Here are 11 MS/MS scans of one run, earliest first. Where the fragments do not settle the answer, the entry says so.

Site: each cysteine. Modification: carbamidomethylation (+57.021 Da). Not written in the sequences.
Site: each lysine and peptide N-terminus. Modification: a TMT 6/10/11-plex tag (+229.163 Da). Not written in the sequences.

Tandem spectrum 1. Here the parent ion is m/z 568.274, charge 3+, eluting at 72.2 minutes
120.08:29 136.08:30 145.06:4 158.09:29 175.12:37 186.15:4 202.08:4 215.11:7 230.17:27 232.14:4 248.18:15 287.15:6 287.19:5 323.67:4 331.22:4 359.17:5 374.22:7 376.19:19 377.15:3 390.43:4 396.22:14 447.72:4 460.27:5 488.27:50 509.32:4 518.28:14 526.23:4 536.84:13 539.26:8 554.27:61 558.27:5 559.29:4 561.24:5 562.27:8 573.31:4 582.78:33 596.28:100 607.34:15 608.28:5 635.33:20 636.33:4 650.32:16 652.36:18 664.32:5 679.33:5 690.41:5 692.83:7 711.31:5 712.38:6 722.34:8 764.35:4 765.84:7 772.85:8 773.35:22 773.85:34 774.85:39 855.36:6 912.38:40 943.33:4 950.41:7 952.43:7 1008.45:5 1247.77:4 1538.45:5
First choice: GSNFRGGSDGYGSGR
Estimated probability: 99%
Matched peaks: y6+ 596.28; b9++ 554.27; b3+ 488.27; y10+ 912.38; y1+ 175.12; b10++ 582.78; imm. Y 136.08; y1-NH3+ 158.09; imm. F 120.08; whole tag 230.17; b4+ 635.33; y4+ 376.19; a4+ 607.34; b5++ 396.22; p-H2O+++ 562.27; y5+ 539.26; b12++ 692.83; y2-NH3+ 215.11; b2+ 374.22; y9+ 855.36; a3+ 460.27; y4-NH3+ 359.17; b11++ 664.32; y12++ 608.28; b1+ 287.19; y11-NH3++ 526.23; internal GS 145.06; y2+ 232.14; internal SN 202.08

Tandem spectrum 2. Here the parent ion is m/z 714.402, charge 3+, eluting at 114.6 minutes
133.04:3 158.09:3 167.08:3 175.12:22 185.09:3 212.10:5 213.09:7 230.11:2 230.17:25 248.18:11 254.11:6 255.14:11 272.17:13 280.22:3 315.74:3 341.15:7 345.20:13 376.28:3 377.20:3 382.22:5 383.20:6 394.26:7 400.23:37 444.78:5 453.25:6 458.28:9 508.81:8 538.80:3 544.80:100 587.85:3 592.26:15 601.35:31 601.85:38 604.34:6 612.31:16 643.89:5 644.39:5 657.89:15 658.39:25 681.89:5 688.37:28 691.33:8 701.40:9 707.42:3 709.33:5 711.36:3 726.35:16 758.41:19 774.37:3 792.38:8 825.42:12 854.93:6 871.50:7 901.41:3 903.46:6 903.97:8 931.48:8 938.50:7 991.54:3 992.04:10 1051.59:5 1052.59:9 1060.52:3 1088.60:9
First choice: KAEEGDLLVNPDQPR via the M+2 peak
Estimated probability: 99%
Matched peaks: b6++ 544.80; b7++ iso1 601.85; y3+ 400.23; b7++ 601.35; whole tag 230.17; b8++ iso1 658.39; y1+ 175.12; y6+ 726.35; y5+ 612.31; b8++ 657.89; y2+ 272.17; y7+ 825.42; y2-NH3+ 255.14; y9+ iso1 1052.59; b6+ 1088.60; y8+ 938.50; b3++ 394.26; internal PD 213.09; internal PDQ 341.15; y3-NH3+ 383.20; y6-NH3+ 709.33; y3-H2O+ 382.22; y9+ 1051.59; internal NP 212.10; internal PD-CO 185.09; b9++ 707.42; y1-NH3+ 158.09

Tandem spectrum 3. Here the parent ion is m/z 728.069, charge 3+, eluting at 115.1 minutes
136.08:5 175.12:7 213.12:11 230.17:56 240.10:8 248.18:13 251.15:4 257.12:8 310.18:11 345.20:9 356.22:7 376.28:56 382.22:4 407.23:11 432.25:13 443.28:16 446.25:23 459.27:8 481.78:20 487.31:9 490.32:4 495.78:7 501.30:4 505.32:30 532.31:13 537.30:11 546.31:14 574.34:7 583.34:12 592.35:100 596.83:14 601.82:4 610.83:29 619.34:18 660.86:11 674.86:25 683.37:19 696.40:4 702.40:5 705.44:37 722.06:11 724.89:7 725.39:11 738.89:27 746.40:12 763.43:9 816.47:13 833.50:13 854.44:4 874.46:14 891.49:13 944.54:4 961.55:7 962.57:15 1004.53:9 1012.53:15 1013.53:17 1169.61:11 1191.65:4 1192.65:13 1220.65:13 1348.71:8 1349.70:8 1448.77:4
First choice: DRVYQVTEQQISEK via the M+1 peak
Estimated probability: 99%
Matched peaks: y3+ 592.35; y1+ 376.28; whole tag 230.17; y4+ 705.44; y2+ 505.32; b8++ 610.83; b10++ 738.89; b9++ 674.86; b5++ 446.25; b5-NH3+ 874.46; b7++ 546.31; y5-NH3+ 816.47; y5+ 833.50; b5+ 891.49; a8+ 1192.65; b8+ 1220.65; b4-NH3+ 746.40; b3-NH3+ 583.34; p-NH3+++ 722.06; b7-H2O++ 537.30; b1+ 345.20; b4+ 763.43; y2-H2O+ 487.31; b9+ iso1 1349.70; b9+ 1348.71; internal QQ 257.12; y6+ 961.55; b6++ 495.78; y3-H2O+ 574.34; imm. Y 136.08; y8+ 1191.65; b2++ 251.15; b4++ 382.22; b2+ 501.30; b8-H2O++ 601.82

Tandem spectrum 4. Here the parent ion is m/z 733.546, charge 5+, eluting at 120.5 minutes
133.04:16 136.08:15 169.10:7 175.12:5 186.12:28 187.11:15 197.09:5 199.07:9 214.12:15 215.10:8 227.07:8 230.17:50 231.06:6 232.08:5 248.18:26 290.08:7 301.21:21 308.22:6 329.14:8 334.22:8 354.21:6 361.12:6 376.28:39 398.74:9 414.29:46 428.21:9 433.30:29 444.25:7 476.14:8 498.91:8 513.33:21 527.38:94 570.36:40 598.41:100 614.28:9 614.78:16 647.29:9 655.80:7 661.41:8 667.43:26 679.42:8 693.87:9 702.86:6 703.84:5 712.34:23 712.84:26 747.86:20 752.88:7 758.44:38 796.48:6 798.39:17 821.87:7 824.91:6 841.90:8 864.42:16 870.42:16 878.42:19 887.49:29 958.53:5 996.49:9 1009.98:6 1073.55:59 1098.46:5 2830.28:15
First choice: ALLACEADVNVQDDDGSTALM[Oxidation]CACEHGHK via the M+2 peak
Estimated probability: 80%
Other candidates: ALLACEADVN[Deamidated]VQDDDGSTALM[Oxidation]CACEHGHK via the M+1 peak 10%
Deamidation and a 13C precursor both add about 1 Da.
Matched peaks (best match): b4+ 598.41; b3+ 527.38; b8+ 1073.55; whole tag 230.17; b2+ 414.29; y3+ 570.36; y1+ 376.28; b5+ 758.44; b6+ 887.49; internal VN-CO 186.12; y2+ 513.33; b1+ 301.21; imm. C(cam) 133.04; y8++ iso1 614.78; internal DV-CO 187.11; internal VN 214.12; y8++ 614.28; internal DVNV 428.21; y6+ 996.49; internal CEAD 476.14; internal DV 215.10; internal DVN 329.14; y12-NH3++ 821.87; internal CE 290.08; internal DD 231.06; internal ACE 361.12; y4++ 354.21; b7+ 958.53; internal AC 232.08

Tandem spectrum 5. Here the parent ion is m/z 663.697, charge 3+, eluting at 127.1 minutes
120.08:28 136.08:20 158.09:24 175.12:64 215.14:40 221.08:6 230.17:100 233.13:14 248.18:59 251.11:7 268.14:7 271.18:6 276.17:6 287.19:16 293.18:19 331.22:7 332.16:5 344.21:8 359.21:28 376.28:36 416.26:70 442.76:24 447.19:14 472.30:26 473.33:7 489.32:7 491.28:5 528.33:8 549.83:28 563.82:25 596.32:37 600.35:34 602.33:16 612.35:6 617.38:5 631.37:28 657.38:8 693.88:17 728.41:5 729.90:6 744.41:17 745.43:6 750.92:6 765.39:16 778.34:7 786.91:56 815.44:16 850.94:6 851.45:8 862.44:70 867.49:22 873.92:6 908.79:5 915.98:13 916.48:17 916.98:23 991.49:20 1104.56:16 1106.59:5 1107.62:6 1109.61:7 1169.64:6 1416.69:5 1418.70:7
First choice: ELQQRLEPYADQLR via the M+1 peak
Estimated probability: 99%
Matched peaks: whole tag 230.17; y3+ 416.26; y7+ 862.44; y1+ 175.12; b11++ 786.91; b3+ 600.35; b1+ 359.21; b2+ 472.30; b7++ 563.82; b5++ 442.76; y1-NH3+ 158.09; b5-NH3+ 867.49; imm. Y 136.08; y8+ 991.49; b9++ 693.88; y13++ 815.44; y5+ 602.33; y9+ 1104.56; y6+ 765.39; internal PYAD 447.19; b12++ iso1 851.45; a1+ 331.22; b7-NH3+ 1109.61; y2-NH3+ 271.18; b8++ 612.35; b12++ 850.94; internal PYA 332.16; b4+ 728.41

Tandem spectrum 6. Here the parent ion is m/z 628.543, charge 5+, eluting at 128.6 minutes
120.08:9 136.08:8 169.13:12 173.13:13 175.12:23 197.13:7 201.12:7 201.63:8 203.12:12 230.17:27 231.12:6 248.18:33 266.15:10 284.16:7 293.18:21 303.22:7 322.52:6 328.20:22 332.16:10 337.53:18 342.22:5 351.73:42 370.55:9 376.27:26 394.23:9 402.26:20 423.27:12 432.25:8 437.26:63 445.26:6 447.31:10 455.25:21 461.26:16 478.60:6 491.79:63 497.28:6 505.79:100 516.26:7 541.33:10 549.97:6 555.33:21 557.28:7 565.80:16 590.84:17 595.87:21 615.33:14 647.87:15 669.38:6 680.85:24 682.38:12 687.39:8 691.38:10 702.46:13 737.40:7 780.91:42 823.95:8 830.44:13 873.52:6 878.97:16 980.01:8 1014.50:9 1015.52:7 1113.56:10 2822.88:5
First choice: KN[Deamidated]GNHVANSPVSIMVVQSEIGDARR via the M+1 peak
Estimated probability: 90%
Matched peaks: b5++ 505.79; b4++ 437.26; b2++ 351.73; y14++ 780.91; whole tag 230.17; y12++ 680.85; y1+ 175.12; b6++ 555.33; y3+ 402.26; b5+++ 337.53; b7++ 590.84; y10++ 565.80; b9+++ 461.26; y16++ 878.97; b8++ 647.87; y11++ 615.33; internal SI-CO 173.13; b2+ 702.46; y15++ 830.44; b9-H2O++ 682.38; internal PV-CO 169.13; internal MV-CO 203.12; y10-NH3+ 1113.56; internal SIM 332.16; internal SPV-H2O 266.15; b9++ 691.38; b7+++ 394.23; y9-NH3+ 1014.50; b6+++ 370.55; y6+ 687.39; b8+++ 432.25; b12-H2O++ 823.95; y3++ 201.63; internal SI 201.12; y13++ 737.40; internal PV 197.13; y5-NH3+ 557.28; internal SPV 284.16; y9++ 516.26; y6-H2O+ 669.38; internal MV 231.12; b5-NH3++ 497.28; b4+ 873.52

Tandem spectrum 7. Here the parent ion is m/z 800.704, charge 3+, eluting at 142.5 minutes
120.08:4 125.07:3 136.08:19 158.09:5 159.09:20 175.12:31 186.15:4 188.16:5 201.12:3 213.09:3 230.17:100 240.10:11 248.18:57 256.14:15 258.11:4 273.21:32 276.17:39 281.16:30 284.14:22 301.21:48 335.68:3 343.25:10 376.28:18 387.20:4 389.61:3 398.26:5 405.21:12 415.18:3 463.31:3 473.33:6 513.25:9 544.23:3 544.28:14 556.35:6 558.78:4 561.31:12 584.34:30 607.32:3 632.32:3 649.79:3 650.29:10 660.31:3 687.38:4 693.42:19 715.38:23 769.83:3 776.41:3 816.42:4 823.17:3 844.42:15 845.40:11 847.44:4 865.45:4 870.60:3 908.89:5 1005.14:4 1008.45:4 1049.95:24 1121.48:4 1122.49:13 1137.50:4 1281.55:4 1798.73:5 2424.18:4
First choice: APWMEQEGSEYWDRETR via the M+1 peak
Estimated probability: 99%
Matched peaks: whole tag 230.17; b1+ 301.21; y2+ 276.17; a1+ 273.21; y1+ 175.12; b3+ 584.34; y4++ 281.16; y16++ 1049.95; b4+ 715.38; internal PW 284.14; imm. W 159.09; imm. Y 136.08; b5+ 844.42; internal PW-CO 256.14; y4-NH3+ 544.28; y3+ 405.21; y4+ 561.31; internal EQ-H2O 240.10; y10++ iso1 650.29; y7++ 513.25; a3+ 556.35; b2+ 398.26; y14-NH3+ 1798.73; y1-NH3+ 158.09; y7-NH3+ 1008.45; y3-H2O+ 387.20; a4+ 687.38; y10-NH3+ 1281.55; internal EQ 258.11; y8-NH3+ 1137.50; a5+ 816.42; y10++ 649.79; internal PWM 415.18; y12-NH3++ 769.83

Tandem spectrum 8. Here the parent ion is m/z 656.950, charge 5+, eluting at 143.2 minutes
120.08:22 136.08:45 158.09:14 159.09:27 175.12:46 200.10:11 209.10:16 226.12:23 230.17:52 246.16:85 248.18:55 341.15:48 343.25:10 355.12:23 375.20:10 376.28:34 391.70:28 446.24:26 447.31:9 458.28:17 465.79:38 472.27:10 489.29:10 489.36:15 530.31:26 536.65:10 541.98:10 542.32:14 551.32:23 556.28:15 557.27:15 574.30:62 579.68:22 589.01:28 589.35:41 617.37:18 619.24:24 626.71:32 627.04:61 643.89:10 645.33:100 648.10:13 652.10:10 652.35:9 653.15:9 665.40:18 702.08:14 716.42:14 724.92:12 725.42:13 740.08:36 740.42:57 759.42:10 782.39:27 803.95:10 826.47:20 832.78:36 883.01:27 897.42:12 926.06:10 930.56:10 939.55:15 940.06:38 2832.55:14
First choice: LDKDEIRHWILPQDYDHAQAEAR via the M+3 peak
Estimated probability: 99%
Matched peaks: y6+ 645.33; y2+ 246.16; y5+ 574.30; b11+++ iso1 627.04; b14+++ iso1 740.42; whole tag 230.17; internal PQD 341.15; y1+ 175.12; imm. Y 136.08; b10+++ iso1 589.35; b11++ iso1 940.06; b4++ 465.79; b14+++ 740.08; b16+++ 832.78; b11+++ 626.71; y7++ 391.70; b10+++ 589.01; y7+ 782.39; imm. W 159.09; b10++ 883.01; y4+ 446.24; b5++ 530.31; internal PQDYD 619.24; b9+++ 551.32; internal PQ 226.12; b9++ 826.47; b2+ 458.28; internal HA 209.10; y5-H2O+ 556.28; b11++ 939.55; y5-NH3+ 557.27; y1-NH3+ 158.09; b8-NH3++ iso1 725.42; y8+ 897.42; b8-NH3++ 724.92; internal AQ 200.10; y3+ 375.20; b1+ 343.25; b8+++ 489.29; b4+ 930.56

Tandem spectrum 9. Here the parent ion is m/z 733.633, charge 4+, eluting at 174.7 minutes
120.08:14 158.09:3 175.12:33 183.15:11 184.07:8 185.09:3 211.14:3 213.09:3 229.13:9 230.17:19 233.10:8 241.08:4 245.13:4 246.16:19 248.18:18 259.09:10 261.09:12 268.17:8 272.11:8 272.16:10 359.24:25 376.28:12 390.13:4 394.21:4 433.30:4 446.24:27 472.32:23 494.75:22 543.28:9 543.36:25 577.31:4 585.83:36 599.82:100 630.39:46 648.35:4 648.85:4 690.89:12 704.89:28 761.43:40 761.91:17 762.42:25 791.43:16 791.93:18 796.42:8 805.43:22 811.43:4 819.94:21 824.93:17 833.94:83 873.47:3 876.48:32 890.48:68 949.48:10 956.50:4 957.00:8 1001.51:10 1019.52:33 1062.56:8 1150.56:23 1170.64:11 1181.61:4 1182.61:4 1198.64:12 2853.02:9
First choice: TDTGRGNGPLPLGGSGLMEEMSALLAR via the M+2 peak
Estimated probability: 99%
Matched peaks: b10++ 599.82; b16++ 833.94; y8+ 890.48; y6+ 630.39; y7+ 761.43; y1+ 175.12; y9+ 1019.52; b12++ 704.89; b2+ 446.24; y5+ 543.36; y3+ 359.24; y4+ 472.32; y10+ 1150.56; b8++ 494.75; b15++ 805.43; y2+ 246.16; whole tag 230.17; b16-H2O++ 824.93; b14++ 761.91; b10+ 1198.64; internal ME 261.09; a10+ 1170.64; internal PL-CO 183.15; internal SAL 272.16; internal EE 259.09; y9-H2O+ 1001.51; b9++ 543.28; y2-NH3+ 229.13; internal ME-CO 233.10; b15-H2O++ 796.42; internal GPL 268.17; internal MEE 390.13; b11++ iso1 648.85; b10-NH3+ iso1 1182.61; internal EE-H2O 241.08; b10-NH3+ 1181.61; b11++ 648.35; internal PL 211.14; y1-NH3+ 158.09

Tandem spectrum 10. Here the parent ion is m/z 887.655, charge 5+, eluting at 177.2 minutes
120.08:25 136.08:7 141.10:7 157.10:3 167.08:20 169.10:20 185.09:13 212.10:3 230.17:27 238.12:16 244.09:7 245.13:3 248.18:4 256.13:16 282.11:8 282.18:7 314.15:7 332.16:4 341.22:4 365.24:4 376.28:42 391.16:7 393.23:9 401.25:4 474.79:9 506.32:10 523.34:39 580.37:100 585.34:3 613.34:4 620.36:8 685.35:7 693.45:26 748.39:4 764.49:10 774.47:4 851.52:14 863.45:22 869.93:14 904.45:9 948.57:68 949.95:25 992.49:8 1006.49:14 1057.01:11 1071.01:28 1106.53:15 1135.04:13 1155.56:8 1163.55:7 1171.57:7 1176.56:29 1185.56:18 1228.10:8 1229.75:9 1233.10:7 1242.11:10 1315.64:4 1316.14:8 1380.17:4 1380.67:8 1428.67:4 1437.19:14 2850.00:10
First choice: YLNQDYEALRNECLEAGTLFQDPSFPAIPSALGFK via the M+1 peak
Estimated probability: 98%
Matched peaks: y3+ 580.37; y7+ 948.57; y1+ 376.28; y2+ 523.34; b18-H2O++ 1176.56; b15++ 1071.01; whole tag 230.17; y4+ 693.45; b13++ 949.95; imm. F 120.08; b5+ 863.45; internal PS-H2O 167.08; internal PA 169.10; b18++ 1185.56; internal PSA 256.13; internal PSA-H2O 238.12; b16++ 1106.53; b22++ 1437.19; b12++ 869.93; b14++ 1006.49; y6+ 851.52; internal PS 185.09; b17++ 1135.04; y5+ 764.49; b2+ 506.32; b19++ 1242.11; y7++ 474.79; b1+ 393.23; y10+ 1229.75; b3+ 620.36; b7+ 1155.56; b20++ iso1 1316.14; internal PSF-H2O 314.15; b19-H2O++ 1233.10; internal QD 244.09; imm. Y 136.08; internal FQD 391.16; internal PA-CO 141.10; internal PAI 282.18; internal PSFPAI 613.34; b10++ 748.39; b22-NH3++ 1428.67; internal PSF 332.16; b20++ 1315.64; a1+ 365.24; internal PS-CO 157.10; internal FP 245.13

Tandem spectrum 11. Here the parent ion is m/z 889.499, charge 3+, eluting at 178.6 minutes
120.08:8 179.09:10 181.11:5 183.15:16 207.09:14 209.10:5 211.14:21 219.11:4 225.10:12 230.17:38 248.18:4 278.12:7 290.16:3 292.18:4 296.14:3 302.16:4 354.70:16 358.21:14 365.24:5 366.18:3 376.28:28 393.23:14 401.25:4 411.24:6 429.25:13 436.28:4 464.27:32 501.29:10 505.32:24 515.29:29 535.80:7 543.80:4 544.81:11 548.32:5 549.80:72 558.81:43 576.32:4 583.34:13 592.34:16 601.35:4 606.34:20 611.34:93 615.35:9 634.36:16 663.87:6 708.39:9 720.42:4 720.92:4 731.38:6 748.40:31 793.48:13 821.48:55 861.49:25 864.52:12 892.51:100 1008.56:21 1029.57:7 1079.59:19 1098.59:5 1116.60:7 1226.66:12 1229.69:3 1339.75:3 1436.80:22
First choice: YAFPLAHSLPLFAFLNEEK via the M+1 peak
Estimated probability: 99%
Matched peaks: b6+ 892.51; b3+ 611.34; b8-H2O++ 549.80; b5+ 821.48; b8++ 558.81; whole tag 230.17; b2+ 464.27; y4+ 748.40; b7++ 515.29; y1+ 376.28; y5+ 861.49; y2+ 505.32; y10+ 1436.80; y6+ 1008.56; internal PL 211.14; b9-H2O++ 606.34; y7+ 1079.59; internal PL-CO 183.15; y3+ 634.36; internal HS-H2O 207.09; b1+ 393.23; internal FPL 358.21; a3+ 583.34; a5+ 793.48; internal AFPL 429.25; internal HS 225.10; y8+ 1226.66; a6+ 864.52; b9++ 615.35; b4+ 708.39; imm. F 120.08; b7+ 1029.57; internal AHS-H2O 278.12; b8+ 1116.60; b10++ 663.87; y4-NH3+ 731.38; internal AH-CO 181.11; internal AH 209.10; b8-H2O+ 1098.59; a1+ 365.24; a2+ 436.28; internal AF 219.11; b11++ iso1 720.92; internal PLFAF 576.32; b11++ 720.42; b9+ 1229.69; internal AHS 296.14; y9+ 1339.75; internal FAF 366.18

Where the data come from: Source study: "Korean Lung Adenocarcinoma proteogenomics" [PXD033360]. Organism of origin: Homo sapiens. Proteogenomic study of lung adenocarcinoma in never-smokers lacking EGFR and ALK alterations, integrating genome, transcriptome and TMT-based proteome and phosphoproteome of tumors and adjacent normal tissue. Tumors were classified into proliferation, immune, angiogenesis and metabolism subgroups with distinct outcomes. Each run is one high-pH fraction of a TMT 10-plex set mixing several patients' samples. Sample details: material: lung tissue; clinical group: never-smoker lung adenocarcinoma without EGFR or ALK alteration; extract: tryptic peptides, high-pH reversed-phase fraction, global proteome; fraction: 4. Digestion enzyme: trypsin. Precursors were fragmented using HCD; instrument: Q Exactive.